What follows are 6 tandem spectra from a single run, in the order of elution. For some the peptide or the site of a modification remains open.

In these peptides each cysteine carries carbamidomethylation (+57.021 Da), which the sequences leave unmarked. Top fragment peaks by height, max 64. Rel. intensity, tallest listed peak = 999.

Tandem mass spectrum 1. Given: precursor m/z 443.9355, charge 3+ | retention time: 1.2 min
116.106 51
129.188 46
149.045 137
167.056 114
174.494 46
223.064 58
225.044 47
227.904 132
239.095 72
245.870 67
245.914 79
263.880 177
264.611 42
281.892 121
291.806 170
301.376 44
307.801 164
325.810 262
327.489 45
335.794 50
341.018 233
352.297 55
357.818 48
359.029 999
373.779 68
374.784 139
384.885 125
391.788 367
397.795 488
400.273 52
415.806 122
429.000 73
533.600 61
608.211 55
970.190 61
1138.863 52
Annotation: nothing assigned
Top hit: unidentified
Precursor neutral mass: 1328.785 Da

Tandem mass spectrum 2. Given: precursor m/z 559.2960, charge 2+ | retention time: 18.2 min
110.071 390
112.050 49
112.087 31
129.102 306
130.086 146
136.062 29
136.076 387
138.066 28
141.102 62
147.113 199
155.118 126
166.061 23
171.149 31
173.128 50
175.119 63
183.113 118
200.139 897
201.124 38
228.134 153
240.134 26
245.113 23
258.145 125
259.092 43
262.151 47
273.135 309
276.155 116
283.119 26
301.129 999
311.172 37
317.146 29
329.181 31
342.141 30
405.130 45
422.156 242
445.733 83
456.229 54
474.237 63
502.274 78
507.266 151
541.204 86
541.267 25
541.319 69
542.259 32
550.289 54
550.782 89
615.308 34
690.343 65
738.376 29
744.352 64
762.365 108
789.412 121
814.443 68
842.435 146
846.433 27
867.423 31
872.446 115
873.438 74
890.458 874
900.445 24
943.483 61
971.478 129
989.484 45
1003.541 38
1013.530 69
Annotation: {"112.087": "imm. R-NH3", "129.102": "y1-H2O", "130.086": "y1-NH3", "147.113": "y1", "173.128": "internal-TV-CO", "183.113": "internal-TV-H2O", "200.139": "a2", "201.124": "internal-TV", "228.134": "b2", "258.145": "y2-H2O", "259.092": "internal-EE", "276.155": "y2", "311.172": "b3-H2O", "329.181": "b3", "445.733": "y7^2", "502.274": "y8^2", "550.289": "prec-H2O^2", "550.782": "prec-NH3^2", "690.343": "y5", "789.412": "y6", "814.443": "a7", "842.435": "b7", "872.446": "y7-H2O", "873.438": "y7-NH3", "890.458": "y7", "943.483": "a8", "971.478": "b8", "1003.541": "y8"}
Top hit: NITVREEEK
Match confidence: 99%
Modified residues: none; Calculated monoisotopic mass: 1116.5775 Da; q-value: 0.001; Taxon: Homo sapiens; Precursor neutral mass: 1116.577 Da

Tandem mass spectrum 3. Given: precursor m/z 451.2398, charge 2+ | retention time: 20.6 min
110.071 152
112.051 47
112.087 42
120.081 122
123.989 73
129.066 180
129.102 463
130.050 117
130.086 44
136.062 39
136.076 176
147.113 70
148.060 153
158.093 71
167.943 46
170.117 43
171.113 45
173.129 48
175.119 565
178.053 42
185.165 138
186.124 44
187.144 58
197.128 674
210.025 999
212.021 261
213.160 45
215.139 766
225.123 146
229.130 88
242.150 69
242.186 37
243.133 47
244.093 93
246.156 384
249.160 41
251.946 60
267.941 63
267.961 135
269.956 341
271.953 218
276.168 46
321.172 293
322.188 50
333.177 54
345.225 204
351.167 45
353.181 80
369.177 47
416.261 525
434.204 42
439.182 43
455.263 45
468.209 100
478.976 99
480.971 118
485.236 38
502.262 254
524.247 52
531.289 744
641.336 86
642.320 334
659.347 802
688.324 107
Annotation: {"112.087": "imm. R-NH3", "158.093": "y1-NH3", "171.113": "internal-AV", "175.119": "y1", "215.139": "a2", "225.123": "b2-H2O", "229.130": "y2-NH3", "242.150": "internal-IQ", "243.133": "b2", "244.093": "internal-QD", "246.156": "y2", "321.172": "y6-H2O^2", "345.225": "y3", "353.181": "b3-H2O", "416.261": "y4", "468.209": "b4-H2O", "531.289": "y5", "641.336": "y6-H2O", "642.320": "y6-NH3", "659.347": "y6"}
Top hit: EIQDAVAR
Match confidence: 99%
Modified residues: none; Calculated monoisotopic mass: 900.4665 Da; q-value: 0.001; Taxon: Homo sapiens; Precursor neutral mass: 900.465 Da

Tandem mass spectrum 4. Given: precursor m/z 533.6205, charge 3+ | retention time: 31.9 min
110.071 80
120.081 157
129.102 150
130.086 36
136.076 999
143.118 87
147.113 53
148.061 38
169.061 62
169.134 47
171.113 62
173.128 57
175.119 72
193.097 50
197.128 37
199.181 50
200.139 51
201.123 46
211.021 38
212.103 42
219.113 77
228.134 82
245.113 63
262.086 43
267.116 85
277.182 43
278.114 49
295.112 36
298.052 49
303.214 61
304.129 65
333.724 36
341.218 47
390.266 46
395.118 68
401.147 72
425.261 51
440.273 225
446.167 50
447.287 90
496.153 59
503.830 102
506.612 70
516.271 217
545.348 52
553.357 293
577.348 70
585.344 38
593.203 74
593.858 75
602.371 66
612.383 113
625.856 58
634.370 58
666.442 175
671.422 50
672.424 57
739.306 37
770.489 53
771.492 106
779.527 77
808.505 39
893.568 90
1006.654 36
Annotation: {"110.071": "imm. H", "129.102": "y1-H2O", "130.086": "y1-NH3", "136.076": "imm. Y", "147.113": "y1", "169.061": "b2", "200.139": "internal-LN-CO", "228.134": "internal-LN", "262.086": "internal-NM(+15.99)", "277.182": "y4^2", "278.114": "internal-YN", "303.214": "y2", "304.129": "a3", "333.724": "y5^2", "341.218": "internal-LNL", "390.266": "y6^2", "440.273": "y3", "446.167": "b4", "447.287": "y7^2", "503.830": "y8^2", "545.348": "y9-CH4SO^2", "553.357": "y4", "577.348": "y9^2", "593.203": "b5", "602.371": "y10-CH4SO^2", "625.856": "y10-NH3^2", "634.370": "y10^2", "666.442": "y5", "779.527": "y6", "893.568": "y7", "1006.654": "y8"}
Top hit: (-17.03)-QGYNM(+15.99)LNLLIHRK
Match confidence: 99%
Modified residues: cyclisation to pyroglutamate on the N-terminus and oxidation on M5; Calculated monoisotopic mass: 1597.8399 Da; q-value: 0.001; Taxon: Homo sapiens; Precursor neutral mass: 1597.840 Da

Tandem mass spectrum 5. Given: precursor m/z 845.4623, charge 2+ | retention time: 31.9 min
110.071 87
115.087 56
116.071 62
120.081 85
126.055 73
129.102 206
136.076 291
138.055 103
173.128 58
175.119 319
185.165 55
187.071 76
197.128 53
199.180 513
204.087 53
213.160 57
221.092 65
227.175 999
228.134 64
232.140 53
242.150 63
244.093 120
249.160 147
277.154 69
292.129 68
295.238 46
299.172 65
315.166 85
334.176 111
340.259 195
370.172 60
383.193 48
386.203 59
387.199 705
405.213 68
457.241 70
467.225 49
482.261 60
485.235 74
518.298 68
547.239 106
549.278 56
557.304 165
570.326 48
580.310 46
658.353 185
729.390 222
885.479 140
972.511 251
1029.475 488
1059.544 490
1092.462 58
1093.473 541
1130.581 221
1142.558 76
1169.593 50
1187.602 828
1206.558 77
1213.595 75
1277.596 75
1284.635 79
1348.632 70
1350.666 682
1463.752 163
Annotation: {"136.076": "imm. Y", "175.119": "y1", "199.180": "a2", "221.092": "internal-YG", "227.175": "b2", "249.160": "internal-IY-CO", "277.154": "internal-IY", "292.129": "internal-YGA", "334.176": "internal-IYG", "340.259": "b3", "370.172": "y3-NH3", "383.193": "internal-GIPD", "387.199": "y3", "405.213": "internal-IYGA", "557.304": "y5", "658.353": "y6", "729.390": "y7", "885.479": "y8", "972.511": "y9", "1059.544": "y10", "1130.581": "y11", "1169.593": "y12-H2O", "1187.602": "y12", "1350.666": "y13", "1463.752": "y14"}
Top hit: LLIYGASSRATGIPDR
Match confidence: 90%
Modified residues: none; Calculated monoisotopic mass: 1688.9210 Da; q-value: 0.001; Taxon: Homo sapiens; Precursor neutral mass: 1688.910 Da

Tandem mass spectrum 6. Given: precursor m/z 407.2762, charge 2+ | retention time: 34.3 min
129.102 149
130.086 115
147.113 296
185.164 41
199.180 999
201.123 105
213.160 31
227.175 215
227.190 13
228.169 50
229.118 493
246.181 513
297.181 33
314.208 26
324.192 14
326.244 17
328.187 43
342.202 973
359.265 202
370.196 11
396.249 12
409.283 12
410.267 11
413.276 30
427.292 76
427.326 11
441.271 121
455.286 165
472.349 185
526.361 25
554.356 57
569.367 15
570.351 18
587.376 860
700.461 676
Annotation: {"129.102": "y1-H2O", "130.086": "y1-NH3", "147.113": "y1", "185.164": "internal-LV-CO", "199.180": "a2", "201.123": "internal-LD-CO", "213.160": "internal-LV", "227.175": "b2", "228.169": "y2-H2O", "229.118": "internal-LD", "246.181": "y2", "314.208": "a3", "324.192": "b3-H2O", "326.244": "internal-LLV", "342.202": "b3", "359.265": "y3", "427.292": "a4", "441.271": "internal-DLLV", "455.286": "b4", "472.349": "y4", "569.367": "y5-H2O", "570.351": "y5-NH3", "587.376": "y5", "700.461": "y6"}
Top hit: LLDLLVK
Match confidence: 99%
Modified residues: none; Calculated monoisotopic mass: 812.5371 Da; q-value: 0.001; Precursor neutral mass: 812.538 Da

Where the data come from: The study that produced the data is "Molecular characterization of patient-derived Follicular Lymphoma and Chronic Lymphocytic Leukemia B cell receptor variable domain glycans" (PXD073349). The sample comes from Homo sapiens. The study characterises N-glycans occupying variable domain glycosylation sites of B cell receptors from patient-derived follicular lymphoma tumours, with chronic lymphocytic leukemia B cell clones as comparators. Immunoglobulins (IgG and IgM BCRs) were separated on gels and bands were digested and analysed by glycopeptide LC-MS; molecular dynamics relates glycan processing to site accessibility. Gel bands reduced (DTT), alkylated (iodoacetamide), in-gel trypsin digestion, optionally followed by endo Glu-C; C18 nanoHPLC (50 cm) coupled to Orbitrap Exploris 480, DDA Top20 HCD with HexNAc oxonium (204.087) triggered stepped-energy MS2. Sample conditions: material: B cell receptor immunoglobulin (gel band); isotype: IgM. The proteins were cleaved with trypsin. Measurements were performed with Orbitrap Exploris 480 as the instrument.